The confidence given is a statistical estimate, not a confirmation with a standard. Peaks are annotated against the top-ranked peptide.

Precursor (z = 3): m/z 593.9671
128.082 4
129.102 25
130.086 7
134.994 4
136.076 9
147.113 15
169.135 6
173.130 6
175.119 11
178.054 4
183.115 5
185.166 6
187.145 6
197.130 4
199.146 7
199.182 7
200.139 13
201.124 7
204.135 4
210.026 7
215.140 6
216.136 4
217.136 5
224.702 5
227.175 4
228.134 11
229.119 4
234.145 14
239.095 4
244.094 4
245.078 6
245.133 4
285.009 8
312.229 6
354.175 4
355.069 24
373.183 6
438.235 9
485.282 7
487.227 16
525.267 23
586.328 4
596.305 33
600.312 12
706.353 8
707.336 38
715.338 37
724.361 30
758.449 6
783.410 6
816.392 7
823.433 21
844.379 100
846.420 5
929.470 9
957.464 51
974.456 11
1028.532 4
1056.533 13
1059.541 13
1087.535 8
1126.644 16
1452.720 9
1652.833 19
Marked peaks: y1-18 = 129.102, y1-17 = 130.086, y1 = 147.113, internal NL-28 = 200.139, internal LD-28 = 201.124, y2-18 = 216.136, internal NL = 228.134, internal LD = 229.119, y2 = 234.145, internal DE = 245.078, y7-17(2+) = 354.175, b3 = 373.183, y4 = 438.235, b4 = 487.227, y5 = 525.267, y6 = 596.305, b5 = 600.312, y7-18 = 706.353, y7-17 = 707.336, b6 = 715.338, y7 = 724.361, y8 = 823.433, b7 = 844.379, a8 = 929.470, b8 = 957.464, a9 = 1028.532, b9 = 1056.533
Best candidate: RTDNLDELVQASGFSK (prob. 99%)
Calculated mass: 1778.8799 Da
Precursor mass error: -0.2 ppm
Bond coverage: 12 of 15
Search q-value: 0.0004
Order taken from the database: R1-D3, G13-F14

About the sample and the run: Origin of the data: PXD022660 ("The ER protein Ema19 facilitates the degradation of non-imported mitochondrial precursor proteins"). Species listed for the study: Chlamydomonas reinhardtii and Saccharomyces cerevisiae. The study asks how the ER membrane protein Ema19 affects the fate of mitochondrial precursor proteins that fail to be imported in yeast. Conditions of this sample: material: cell lysate; medium: full medium with 2% glucose; extract: GFP-Trap co-immunoprecipitation, on-bead tryptic digest. Proteolysis: trypsin. The instrument in this experiment was Q Exactive HF. Multiply charged fragments may be listed at their singly charged m/z, since the data were charge-deconvoluted.